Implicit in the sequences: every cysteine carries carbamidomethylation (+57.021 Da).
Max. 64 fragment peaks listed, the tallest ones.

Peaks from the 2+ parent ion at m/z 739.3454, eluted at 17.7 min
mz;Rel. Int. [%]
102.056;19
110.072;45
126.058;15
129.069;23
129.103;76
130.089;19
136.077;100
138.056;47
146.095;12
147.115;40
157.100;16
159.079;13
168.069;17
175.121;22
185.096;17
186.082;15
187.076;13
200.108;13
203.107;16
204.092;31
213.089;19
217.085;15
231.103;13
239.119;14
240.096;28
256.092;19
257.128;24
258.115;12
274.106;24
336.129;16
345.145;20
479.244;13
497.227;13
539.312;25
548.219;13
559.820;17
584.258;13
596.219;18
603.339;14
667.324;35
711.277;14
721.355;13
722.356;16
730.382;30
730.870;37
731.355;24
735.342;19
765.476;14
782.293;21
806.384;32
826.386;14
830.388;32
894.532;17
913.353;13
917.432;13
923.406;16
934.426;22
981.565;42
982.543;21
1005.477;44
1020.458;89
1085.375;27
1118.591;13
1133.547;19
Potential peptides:
1) GTDAQAQAEDMNVK | almost certain, 99%
Share of listed intensity explained: 25%
Bonds covered: 8 of 13
Source protein: Mitotic deacetylase-associated SANT domain protein (MIDEAS, Q6PJG2)
Protein positions: 577-590
Protein's organism: Homo sapiens
Specificity: one end was not made by the enzyme
What each peak is:
  102.056 imm(E)
  129.103 y1-H2O
  130.089 y1-NH3
  147.115 y1
  159.079 b2
  256.092 b3-H2O
  274.106 b3
  345.145 b4
  735.342 y6
  806.384 y7
  917.432 y8-NH3
  934.426 y8
  1005.477 y9
  1133.547 y10

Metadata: The biological source of the sample is Homo sapiens. The enzyme used for digestion was trypsin. Run on Q Exactive, fragmented with HCD.